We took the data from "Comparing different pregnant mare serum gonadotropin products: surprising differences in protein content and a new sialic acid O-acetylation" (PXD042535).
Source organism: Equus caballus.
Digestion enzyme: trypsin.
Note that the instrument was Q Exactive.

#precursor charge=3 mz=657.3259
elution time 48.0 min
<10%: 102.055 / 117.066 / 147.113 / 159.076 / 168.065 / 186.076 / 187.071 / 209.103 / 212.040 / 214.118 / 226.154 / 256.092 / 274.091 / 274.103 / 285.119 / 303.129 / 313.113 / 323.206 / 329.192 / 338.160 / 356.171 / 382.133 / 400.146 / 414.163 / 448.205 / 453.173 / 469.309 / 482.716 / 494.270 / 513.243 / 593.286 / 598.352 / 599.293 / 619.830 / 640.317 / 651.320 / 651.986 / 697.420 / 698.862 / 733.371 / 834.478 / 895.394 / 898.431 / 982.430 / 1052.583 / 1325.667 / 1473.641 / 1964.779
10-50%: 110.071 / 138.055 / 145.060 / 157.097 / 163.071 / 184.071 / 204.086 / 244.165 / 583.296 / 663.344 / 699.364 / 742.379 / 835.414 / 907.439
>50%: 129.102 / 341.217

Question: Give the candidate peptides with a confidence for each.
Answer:
1. GVGSGESASGEAFHVEKPPK, 0.99

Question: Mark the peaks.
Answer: y1 +K (147.113) | y2 +P (244.165) | y3 +P (341.217) | y4 +K (469.309) | y5 +E (598.352) | y6 +V (697.420) | y7 +H (834.478) | y9 +AF (1052.583) | y11++ +GE (619.830) | y12 +S (1325.667) | y12++ (663.344) | y13++ +A (698.862) | y14++ +S (742.379) | y16++ +GE (835.414) | y18++ +GS (907.439) | b2 +GV (157.097) | b3 +G (214.118) | y2-H2O (226.154) | y3-H2O (323.206) | y14-H2O++ (733.371) | y18-H2O++ (898.431) | a2 (129.102) | prec-H2O+++ (651.320) | internal-GS-CO (117.066) | internal-GS (145.060) | internal-SA (159.076) | internal-GE (187.071) | internal-SGE-H2O (256.092) | internal-SGE (274.103) | internal-SASG (303.129) | internal-AFH (356.171) | internal-HVEK (494.270) | internal-FHVE (513.243) | Imm-E (102.055) | Imm-H (110.071) | y13++ 13C (699.364)

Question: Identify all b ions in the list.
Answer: b2 and b3.